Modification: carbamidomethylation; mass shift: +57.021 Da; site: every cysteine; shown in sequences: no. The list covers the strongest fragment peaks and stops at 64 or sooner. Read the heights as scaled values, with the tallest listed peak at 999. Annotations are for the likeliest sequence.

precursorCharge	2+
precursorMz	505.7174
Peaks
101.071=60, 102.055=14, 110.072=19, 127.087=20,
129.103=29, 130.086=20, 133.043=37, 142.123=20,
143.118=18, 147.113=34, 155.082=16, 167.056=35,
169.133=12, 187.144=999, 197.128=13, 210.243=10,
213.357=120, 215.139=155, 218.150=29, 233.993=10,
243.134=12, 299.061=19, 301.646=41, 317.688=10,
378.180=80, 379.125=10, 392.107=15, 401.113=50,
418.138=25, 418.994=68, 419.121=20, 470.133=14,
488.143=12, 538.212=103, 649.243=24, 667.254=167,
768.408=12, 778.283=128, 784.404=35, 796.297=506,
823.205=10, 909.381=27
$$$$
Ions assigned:
- 147.113: y1
- 218.150: y2
- 378.180: y3
- 538.212: y4
- 667.254: y5
- 796.297: y6
- 909.381: y7
- 215.139: b2
- 129.103: y1-H2O
- 130.086: y1-NH3
- 649.243: y5-H2O
- 778.283: y6-H2O
- 197.128: b2-H2O
- 187.144: a2
- 243.134: int(LE)
- 392.107: int(CCA)
- 401.113: int(EEC-H2O)
- 419.121: int(EEC)
- 102.055: imm E
- 133.043: imm C(cam)
Possible sequences:
#1 TLEECCAK (prob. 99%)
Modifications: only the fixed ones | Calculated mass: 1009.4209 Da | Precursor error: -0.6 ppm | Intensity explained: 80% | Observed mass: 1009.420 Da | Order not shown by the fragments: none

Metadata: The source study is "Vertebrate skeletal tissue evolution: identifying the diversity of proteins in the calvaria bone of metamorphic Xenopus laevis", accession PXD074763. The specimen is from Xenopus laevis. Sample conditions: material: calvaria bone (frontoparietal); time: stage NF60 (metamorphic tadpole). Proteins were digested with trypsin. MS used: Q Exactive HF-X. Where isotope peaks gave a fragment's charge, it was converted to its singly charged m/z.